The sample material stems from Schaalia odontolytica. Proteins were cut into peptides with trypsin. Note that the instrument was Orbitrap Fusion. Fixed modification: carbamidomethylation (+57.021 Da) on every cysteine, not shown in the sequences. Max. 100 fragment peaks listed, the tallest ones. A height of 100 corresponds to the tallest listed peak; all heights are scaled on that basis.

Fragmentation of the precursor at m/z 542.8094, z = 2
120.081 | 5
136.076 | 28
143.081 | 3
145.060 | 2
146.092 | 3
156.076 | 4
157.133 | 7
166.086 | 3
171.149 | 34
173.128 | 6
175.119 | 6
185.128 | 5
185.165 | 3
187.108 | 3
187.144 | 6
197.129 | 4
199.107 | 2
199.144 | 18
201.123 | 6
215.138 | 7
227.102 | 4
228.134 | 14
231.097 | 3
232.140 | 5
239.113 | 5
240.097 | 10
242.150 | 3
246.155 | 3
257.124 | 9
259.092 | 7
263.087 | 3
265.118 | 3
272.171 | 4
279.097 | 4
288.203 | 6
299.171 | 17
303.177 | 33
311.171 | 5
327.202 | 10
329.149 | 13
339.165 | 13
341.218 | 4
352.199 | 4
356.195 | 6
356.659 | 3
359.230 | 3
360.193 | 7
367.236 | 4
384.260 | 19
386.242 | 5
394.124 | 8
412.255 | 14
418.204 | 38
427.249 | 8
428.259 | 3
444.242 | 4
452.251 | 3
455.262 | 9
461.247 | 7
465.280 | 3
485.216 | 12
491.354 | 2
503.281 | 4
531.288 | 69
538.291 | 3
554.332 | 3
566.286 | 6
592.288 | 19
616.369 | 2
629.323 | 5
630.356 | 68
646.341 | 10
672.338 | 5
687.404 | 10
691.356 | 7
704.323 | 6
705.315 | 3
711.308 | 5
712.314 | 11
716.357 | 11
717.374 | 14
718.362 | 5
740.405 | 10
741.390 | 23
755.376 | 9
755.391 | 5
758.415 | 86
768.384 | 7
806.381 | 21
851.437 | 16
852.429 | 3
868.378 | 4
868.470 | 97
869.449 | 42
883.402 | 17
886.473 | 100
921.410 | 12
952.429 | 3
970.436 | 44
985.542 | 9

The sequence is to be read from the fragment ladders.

A precursor at m/z 542.8094 with charge 2+ means a neutral mass of 1083.604 Da.

The y ladder begins at 19.018 (water plus a proton) and is read from the C-terminus:
y1 175.119: +156.101 = R
y2 232.140: +57.021 = G
y3 303.177: +71.037 = A
y4 418.204: +115.027 = D
y5 531.288: +113.084 = L/I
y6 630.356: +99.068 = V
y7 758.415: +128.059 = Q
y8 886.473: +128.058 = Q
y9 985.542: +99.069 = V
From the last y ion to the intact peptide (MH+): 99.07 = V

Reading from the N-terminal end, the b series starts at a proton (1.007):
b2 199.144: +198.137 = a gap consistent with V + V
b3 327.202: +128.058 = Q
b4 455.262: +128.060 = Q
b5 554.332: +99.070 = V

The peptide in the match is VVQQVIDAGR, at 1083.604 Da by calculation. The masses do not tell L from I, so that choice is not read from the ladders.

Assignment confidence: 0.99
Assigned peaks:
| m/z | ion |
|---|---|
| 171.149 | a2 |
| 175.119 | y1 |
| 199.144 | b2 |
| 228.134 | int VQ |
| 232.140 | y2 |
| 257.124 | int QQ |
| 303.177 | y3 |
| 327.202 | b3 |
| 341.218 | int QVI |
| 356.195 | int VQQ |
| 418.204 | y4 |
| 455.262 | b4 |
| 531.288 | y5 |
| 554.332 | b5 |
| 630.356 | y6 |
| 740.405 | y7-18 |
| 741.390 | y7-17 |
| 758.415 | y7 |
| 868.470 | y8-18 |
| 869.449 | y8-17 |
| 886.473 | y8 |
| 985.542 | y9 |